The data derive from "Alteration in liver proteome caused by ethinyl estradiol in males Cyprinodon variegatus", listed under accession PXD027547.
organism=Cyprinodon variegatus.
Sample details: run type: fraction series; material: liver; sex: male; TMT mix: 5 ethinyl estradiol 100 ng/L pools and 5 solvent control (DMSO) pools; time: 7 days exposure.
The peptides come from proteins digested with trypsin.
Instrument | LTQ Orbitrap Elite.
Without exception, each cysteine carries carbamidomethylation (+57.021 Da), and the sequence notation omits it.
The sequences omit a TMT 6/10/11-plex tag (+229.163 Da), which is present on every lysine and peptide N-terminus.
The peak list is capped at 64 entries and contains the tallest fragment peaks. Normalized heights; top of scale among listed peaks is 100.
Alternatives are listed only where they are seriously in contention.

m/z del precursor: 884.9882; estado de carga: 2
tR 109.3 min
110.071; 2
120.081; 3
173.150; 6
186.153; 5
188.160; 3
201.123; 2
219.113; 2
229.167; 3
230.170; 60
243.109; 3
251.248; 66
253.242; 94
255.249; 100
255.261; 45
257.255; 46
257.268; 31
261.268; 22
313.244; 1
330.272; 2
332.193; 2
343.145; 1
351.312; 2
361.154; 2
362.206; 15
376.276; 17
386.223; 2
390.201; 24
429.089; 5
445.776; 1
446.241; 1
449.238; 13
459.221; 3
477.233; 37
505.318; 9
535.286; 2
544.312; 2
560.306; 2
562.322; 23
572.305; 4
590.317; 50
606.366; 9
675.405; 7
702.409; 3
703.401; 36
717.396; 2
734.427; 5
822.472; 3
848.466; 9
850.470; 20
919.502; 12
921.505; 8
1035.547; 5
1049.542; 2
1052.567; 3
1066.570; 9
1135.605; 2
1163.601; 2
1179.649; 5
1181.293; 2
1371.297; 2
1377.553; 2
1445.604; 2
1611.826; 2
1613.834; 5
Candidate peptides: {"CSLIFANQTEK": "very strong, 99%"}
Modified residues: only the fixed ones; Calculated monoisotopic mass: 1767.9595 Da; Error: +1.3 ppm; Share of listed intensity explained: 46%; Bonds covered: 10 of 10; Protein: NADH-cytochrome b5 reductase (A0A3Q2EK63); Protein positions: 207-217; Residues the ladder does not order: none
What each peak is: 120.081: imm. F, 230.170: whole tag, 362.206: a1, 376.276: y1, 390.201: b1, 446.241: int. IFAN, 449.238: a2, 459.221: b2-H2O, 477.233: b2, 505.318: y2, 562.322: a3, 572.305: b3-H2O, 590.317: b3, 606.366: y3, 675.405: a4, 703.401: b4, 717.396: y4-NH3, 734.427: y4, 822.472: a5, 848.466: y5, 850.470: b5, 919.502: y6, 921.505: b6, 1035.547: b7, 1049.542: y7-NH3, 1066.570: y7, 1135.605: a8, 1163.601: b8, 1179.649: y8